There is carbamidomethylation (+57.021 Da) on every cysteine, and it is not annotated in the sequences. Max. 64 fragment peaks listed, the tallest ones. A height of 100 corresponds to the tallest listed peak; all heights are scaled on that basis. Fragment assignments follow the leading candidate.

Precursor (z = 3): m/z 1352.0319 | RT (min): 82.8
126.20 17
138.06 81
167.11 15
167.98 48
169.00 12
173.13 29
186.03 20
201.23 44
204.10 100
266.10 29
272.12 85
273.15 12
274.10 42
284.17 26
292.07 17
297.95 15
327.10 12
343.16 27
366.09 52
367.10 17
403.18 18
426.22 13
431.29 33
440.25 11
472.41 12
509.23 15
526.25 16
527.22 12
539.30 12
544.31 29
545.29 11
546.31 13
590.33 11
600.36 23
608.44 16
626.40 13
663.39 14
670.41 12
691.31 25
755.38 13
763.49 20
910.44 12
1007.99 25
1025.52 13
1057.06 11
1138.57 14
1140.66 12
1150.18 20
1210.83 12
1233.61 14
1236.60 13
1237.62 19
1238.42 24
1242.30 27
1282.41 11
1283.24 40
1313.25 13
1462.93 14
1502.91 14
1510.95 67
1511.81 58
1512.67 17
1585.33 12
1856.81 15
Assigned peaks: y5 (600.36), y6 (763.49), y7 (910.44), y9 (1138.57), y23²⁺ (1313.25), y26²⁺ (1462.93), y27²⁺ (1510.95), y28³⁺ (1057.06), y33²⁺ (1856.81), b2 (201.23), b3 (272.12), b4 (343.16), b5 (440.25), b7 (626.40), y10-H2O (1233.61), b6-H2O (509.23), b7-H2O (608.44), b8-H2O (755.38), a2 (173.13)
Best hit: TVAAPSVFIFPPSDEQ(+0.98)LKSGTASVVCLLNNFYPREAK
Probability: 35%
Lower-ranked matches: TVAAPSVFIFPPSDEQLKSGTASVVCLLNNFYPREAK as its M+1 isotope, probability 30%; TVAAPSVFIFPPSDEQLKSGTASVVCLLNN(+0.98)FYPREAK, probability 15%; anything else, probability 20%
Measured neutral mass: 4053.074 Da

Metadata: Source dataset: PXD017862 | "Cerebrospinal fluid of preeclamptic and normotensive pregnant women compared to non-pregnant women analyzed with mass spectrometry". Organism: Homo sapiens. The digest was prepared with trypsin. Acquisition: HCD on Orbitrap Fusion Lumos. MS2 resolution: low (0.5 m/z tolerance).